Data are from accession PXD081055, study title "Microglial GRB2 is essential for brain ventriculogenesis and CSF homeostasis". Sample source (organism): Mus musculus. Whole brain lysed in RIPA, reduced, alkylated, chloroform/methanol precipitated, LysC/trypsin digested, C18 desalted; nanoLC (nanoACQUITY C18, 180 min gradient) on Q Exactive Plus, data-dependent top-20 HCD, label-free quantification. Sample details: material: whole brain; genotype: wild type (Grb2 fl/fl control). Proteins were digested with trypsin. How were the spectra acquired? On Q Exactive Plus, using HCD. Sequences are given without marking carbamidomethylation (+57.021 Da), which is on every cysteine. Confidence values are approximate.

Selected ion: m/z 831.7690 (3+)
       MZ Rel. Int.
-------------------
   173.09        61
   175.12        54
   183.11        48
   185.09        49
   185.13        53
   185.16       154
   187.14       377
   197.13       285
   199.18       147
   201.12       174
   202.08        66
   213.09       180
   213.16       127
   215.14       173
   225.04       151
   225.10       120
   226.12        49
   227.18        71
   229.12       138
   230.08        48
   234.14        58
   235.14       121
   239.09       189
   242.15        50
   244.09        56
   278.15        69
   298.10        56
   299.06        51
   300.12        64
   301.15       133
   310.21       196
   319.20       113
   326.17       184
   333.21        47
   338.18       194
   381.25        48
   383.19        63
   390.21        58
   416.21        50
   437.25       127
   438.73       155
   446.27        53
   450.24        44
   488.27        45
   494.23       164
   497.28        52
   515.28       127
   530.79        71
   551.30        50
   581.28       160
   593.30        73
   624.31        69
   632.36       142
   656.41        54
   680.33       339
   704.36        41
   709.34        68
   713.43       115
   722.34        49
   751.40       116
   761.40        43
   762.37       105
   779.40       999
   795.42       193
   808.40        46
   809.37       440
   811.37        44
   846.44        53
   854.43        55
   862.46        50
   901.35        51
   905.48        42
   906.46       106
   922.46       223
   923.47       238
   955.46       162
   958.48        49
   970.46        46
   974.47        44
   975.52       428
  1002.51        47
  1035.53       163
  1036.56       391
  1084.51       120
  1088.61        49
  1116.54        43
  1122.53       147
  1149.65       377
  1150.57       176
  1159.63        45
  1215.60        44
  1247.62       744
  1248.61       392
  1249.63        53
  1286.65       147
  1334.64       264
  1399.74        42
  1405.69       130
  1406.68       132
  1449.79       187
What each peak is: 278.15 (y2), 494.23 (y4), 593.30 (y5), 722.34 (y6), 809.37 (y7), 922.46 (y8), 1035.53 (y9), 1150.57 (y10), 1247.62 (y11), 624.31 (y11++), 1334.64 (y12), 1405.69 (y13), 225.10 (b2), 338.18 (b3), 437.25 (b4), 551.30 (b5), 680.33 (b6), 779.40 (b7), 390.21 (b7++), 438.73 (b8++), 975.52 (b9), 488.27 (b9++), 1088.61 (b10), 1159.63 (b11), 761.40 (b7-H2O), 762.37 (b7-NH3), 958.48 (b9-NH3), 751.40 (a7), 300.12 (SPD internal), 310.21 (PVL internal), 326.17 (EVP internal), 381.25 (PVLA internal), 923.47 (y8 isotope), 1406.68 (y13 isotope)
Leading candidate: SHLVNEVPVLASPDLLSEVSEMK
Chance of being right: 99%
Mods: none
Chemical formula: C109H181N27O37S
Error: +0.8 ppm
Share of listed intensity explained: 47%
Bonds covered: 19 of 22
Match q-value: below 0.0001
Source protein: Ankyrin-2 (Ank2, Q8C8R3)
Protein positions: 1456-1478
Protein's organism: Mus musculus
Measured neutral mass: 2492.285 Da
Order not fixed by the main ion series: S1-H2, S20-E21, M22-K23